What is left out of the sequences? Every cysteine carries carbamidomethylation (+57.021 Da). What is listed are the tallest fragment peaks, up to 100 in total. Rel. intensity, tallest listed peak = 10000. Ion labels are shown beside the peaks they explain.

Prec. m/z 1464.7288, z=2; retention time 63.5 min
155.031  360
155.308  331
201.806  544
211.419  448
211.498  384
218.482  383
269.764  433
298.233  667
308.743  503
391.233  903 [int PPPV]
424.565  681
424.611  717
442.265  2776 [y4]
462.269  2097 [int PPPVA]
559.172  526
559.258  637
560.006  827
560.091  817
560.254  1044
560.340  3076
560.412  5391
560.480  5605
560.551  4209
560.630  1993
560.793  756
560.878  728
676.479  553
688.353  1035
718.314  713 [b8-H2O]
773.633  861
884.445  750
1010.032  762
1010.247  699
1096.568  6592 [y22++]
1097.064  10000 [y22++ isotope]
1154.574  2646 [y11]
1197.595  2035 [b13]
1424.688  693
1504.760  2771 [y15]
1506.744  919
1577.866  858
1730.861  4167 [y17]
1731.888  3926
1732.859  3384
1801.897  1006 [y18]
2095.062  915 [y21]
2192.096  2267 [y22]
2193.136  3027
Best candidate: YGGSVGSQPPPVAPEPGPVPSSPSQEPPTK selected as M+1
Est. probability: 60%
Also possible: anything else (confidence 40%)
Observed mass: 2927.443 Da (M+1 peak)

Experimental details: Source species: Homo sapiens. Experimental condition: strain: NB4; material: cells; medium: RPMI-1640; method: label-free nanoLC-MS/MS, Q Exactive, Top10 HCD. For digestion, trypsin was used. Frag. method: HCD.